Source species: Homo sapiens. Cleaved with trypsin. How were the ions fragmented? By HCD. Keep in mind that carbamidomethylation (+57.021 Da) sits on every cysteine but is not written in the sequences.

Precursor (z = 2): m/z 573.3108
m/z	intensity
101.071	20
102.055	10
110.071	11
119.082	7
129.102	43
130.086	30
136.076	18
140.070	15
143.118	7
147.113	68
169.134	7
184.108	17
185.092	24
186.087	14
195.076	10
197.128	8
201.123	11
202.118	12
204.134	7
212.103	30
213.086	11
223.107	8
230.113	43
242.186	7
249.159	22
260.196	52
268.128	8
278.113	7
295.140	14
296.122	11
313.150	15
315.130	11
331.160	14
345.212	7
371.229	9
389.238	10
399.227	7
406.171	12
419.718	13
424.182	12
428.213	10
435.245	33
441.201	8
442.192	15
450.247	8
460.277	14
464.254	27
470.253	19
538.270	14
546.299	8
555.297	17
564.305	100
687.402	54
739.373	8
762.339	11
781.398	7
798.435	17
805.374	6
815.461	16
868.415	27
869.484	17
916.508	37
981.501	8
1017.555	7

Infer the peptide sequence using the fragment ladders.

Precursor m/z 573.3108, charge 2+, neutral mass 1144.607 Da.

Here is the y series, read from the C-terminus and starting from water plus a proton (19.018):
y1 147.113: +128.095 = K
y2 260.196: +113.083 = L/I
y3 389.238: +129.042 = E
y4 460.277: +71.039 = A
y6 687.402: +227.125 = possibly A + R, or L/I + N, or Q + V
y7 815.461: +128.059 = Q
y8 916.508: +101.047 = T
y9 1017.555: +101.047 = T
The last y ion falls 128.06 short of MH+, which corresponds to Q

The b ladder begins at 1.007 (a proton) and is read from the N-terminus:
b2 230.113: +229.106 = possibly Q + T
b3 331.160: +101.047 = T

That gives QTTQ<227.125>AELK; these steps do not settle the rest. Any L could be I.

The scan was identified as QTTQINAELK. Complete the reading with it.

227.125 Da is IN, whose residues add up to 227.127.
Total: 1144.609 Da calculated, 1144.607 Da from the precursor.

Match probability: 99%
Marked peaks:
m/z 101.071: a1+
m/z 102.055: immonium E
m/z 129.102: y1-H2O+
m/z 130.086: y1-NH3+
m/z 147.113: y1+
m/z 186.087: int NA
m/z 202.118: a2+
m/z 212.103: b2-H2O+
m/z 213.086: b2-NH3+
m/z 230.113: b2+
m/z 242.186: y2-H2O+
m/z 260.196: y2+
m/z 313.150: b3-H2O+
m/z 315.130: int NAE
m/z 331.160: b3+
m/z 371.229: y3-H2O+
m/z 389.238: y3+
m/z 399.227: y7-H2O++
m/z 428.213: int INAE
m/z 442.192: b4-NH3+
m/z 450.247: y8-NH3++
m/z 460.277: y4+
m/z 564.305: p-H2O++
m/z 687.402: y6+
m/z 739.373: b7-H2O+
m/z 798.435: y7-NH3+
m/z 815.461: y7+
m/z 868.415: b8-H2O+
m/z 916.508: y8+
m/z 981.501: b9-H2O+
m/z 1017.555: y9+